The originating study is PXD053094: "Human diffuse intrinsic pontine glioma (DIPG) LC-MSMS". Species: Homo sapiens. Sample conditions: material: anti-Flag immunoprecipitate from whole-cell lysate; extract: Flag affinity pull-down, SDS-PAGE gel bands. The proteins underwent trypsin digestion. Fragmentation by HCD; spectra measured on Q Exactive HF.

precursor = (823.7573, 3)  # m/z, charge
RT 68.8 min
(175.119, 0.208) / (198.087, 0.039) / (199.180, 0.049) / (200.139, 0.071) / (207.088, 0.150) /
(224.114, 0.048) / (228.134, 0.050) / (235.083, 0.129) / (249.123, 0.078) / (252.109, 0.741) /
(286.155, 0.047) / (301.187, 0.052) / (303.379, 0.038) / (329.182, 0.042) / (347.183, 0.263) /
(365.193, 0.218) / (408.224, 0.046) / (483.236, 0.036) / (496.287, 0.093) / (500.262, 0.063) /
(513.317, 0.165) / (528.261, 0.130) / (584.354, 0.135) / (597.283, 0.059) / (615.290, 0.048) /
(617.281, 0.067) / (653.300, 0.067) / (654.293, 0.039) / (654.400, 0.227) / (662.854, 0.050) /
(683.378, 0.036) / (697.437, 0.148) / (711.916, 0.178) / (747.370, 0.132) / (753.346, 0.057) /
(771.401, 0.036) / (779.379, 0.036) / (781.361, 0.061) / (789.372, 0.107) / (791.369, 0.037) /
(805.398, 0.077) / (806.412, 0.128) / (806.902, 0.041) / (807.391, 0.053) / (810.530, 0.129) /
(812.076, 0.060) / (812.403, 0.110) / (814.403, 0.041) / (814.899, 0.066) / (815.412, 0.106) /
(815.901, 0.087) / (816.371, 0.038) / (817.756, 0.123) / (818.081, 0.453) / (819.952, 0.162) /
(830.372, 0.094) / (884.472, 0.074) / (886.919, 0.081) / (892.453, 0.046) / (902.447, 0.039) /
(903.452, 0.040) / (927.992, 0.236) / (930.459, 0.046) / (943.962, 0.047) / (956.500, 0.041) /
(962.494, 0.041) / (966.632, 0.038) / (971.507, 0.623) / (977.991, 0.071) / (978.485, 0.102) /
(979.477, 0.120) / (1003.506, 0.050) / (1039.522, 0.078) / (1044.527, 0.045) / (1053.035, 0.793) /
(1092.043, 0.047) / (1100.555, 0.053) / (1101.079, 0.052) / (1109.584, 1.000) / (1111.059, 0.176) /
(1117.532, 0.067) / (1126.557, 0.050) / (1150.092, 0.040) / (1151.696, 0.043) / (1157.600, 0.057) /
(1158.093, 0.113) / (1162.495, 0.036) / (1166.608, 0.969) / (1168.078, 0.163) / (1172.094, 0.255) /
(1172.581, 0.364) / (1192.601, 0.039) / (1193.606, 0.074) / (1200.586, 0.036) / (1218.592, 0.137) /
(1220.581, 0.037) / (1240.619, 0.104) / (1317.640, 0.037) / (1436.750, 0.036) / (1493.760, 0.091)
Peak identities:
ion	m/z
y20 2+	1109.584
y21 2+	1166.608
y19 2+	1053.035
b2	252.109
y18 2+	971.507
p-NH3 3+	818.081
b3-H2O	347.183
y17 2+	927.992
y12 2+	654.400
b3	365.193
y1	175.119
y13 2+	711.916
y4	513.317
y15 2+	819.952
y6	697.437
y5	584.354
b4	528.261
b2-NH3	235.083
y7	810.530
p-H2O 3+	817.756
y21-NH3 2+	1158.093
b15 2+	830.372
y4-NH3	496.287
b16 2+	886.919
y16 2+	884.472
internal NL-CO	200.139
a4	500.262
b5-H2O	597.283
y21-H2O 2+	1157.600
y20-NH3 2+	1101.079
internal NL	228.134
b5	615.290
a2	224.114
y2-NH3	286.155
y19-NH3 2+	1044.527
y11	1151.696
y18-H2O 2+	962.494
Top hit: HNLYSSESEDRNAGVILAPLQR (high)
Calculated mass: 2468.2408 Da | Bonds covered: 15 of 21 | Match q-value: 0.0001 | Source protein: Nicotinamide/nicotinic acid mononucleotide adenylyltransferase 1 (NMNAT1, Q9HAN9) | Location: 251-272 | Neutral mass: 2468.250 Da